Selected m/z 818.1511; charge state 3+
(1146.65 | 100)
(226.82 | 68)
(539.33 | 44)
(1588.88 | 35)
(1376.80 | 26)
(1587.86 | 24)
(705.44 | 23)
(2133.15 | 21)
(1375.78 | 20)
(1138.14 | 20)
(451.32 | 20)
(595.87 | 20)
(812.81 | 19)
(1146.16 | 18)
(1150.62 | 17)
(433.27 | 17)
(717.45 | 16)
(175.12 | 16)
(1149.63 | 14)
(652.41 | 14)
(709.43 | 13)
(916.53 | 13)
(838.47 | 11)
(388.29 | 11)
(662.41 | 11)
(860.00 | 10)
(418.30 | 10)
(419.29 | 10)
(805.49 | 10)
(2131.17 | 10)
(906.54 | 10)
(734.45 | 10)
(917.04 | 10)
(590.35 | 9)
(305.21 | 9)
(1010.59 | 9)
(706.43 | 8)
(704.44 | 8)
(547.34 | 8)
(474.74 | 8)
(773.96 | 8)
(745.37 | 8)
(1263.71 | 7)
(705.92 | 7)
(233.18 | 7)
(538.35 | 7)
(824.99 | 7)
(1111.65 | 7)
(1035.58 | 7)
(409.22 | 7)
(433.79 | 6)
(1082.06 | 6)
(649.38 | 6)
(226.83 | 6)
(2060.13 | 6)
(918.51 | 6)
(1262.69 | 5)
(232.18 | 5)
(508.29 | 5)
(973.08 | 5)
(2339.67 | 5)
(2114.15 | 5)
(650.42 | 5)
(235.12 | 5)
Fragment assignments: 175.12 = y1 +R, 409.22 = y3 +YA, 508.29 = y4 +V, 734.45 = y6 +LL, 805.49 = y7 +A, 906.54 = y8 +T, 1035.58 = y9 +E, 1149.63 = y10 +N, 1262.69 = y11 +L, 1375.78 = y12 +L, 1587.86 = y14 +PD, 1010.59 = y15²⁺ +K[TMTpro], 433.27 = b1 +[TMTpro]-Q, 539.33 = b4²⁺ +K[TMTpro]PD, 595.87 = b5²⁺ +L, 652.41 = b6²⁺ +L, 709.43 = b7²⁺ +N, 773.96 = b8²⁺ +E, 860.00 = b10²⁺ +TA, 916.53 = b11²⁺ +L, 973.08 = b12²⁺ +L, 305.21 = tag ion, 1588.88 = y14 isotope
Top hit: [TMTpro]-QK[TMTpro]PDLLNETALLVYAR
P(correct): 99%
Next best: none in contention
Modifications: a TMTpro tag on the N-terminus and a TMTpro tag on K2 | Elemental formula: C99[13C]14H188N24[15N]4O31 | Calculated monoisotopic mass: 2451.4346 Da | Mass error: -1.3 ppm | Bond coverage: 13 of 15 | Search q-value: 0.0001 | Source protein: Adventurous gliding motility protein U (Bd0417, Q6MQP3) | Residues: 720-735

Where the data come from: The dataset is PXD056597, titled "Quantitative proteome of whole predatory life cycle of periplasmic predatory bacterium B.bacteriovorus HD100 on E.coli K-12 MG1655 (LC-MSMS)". In terms of species, the sample is from Bdellovibrio bacteriovorus HD100. Cleaved with trypsin. Acquisition instrument: Orbitrap Fusion Lumos.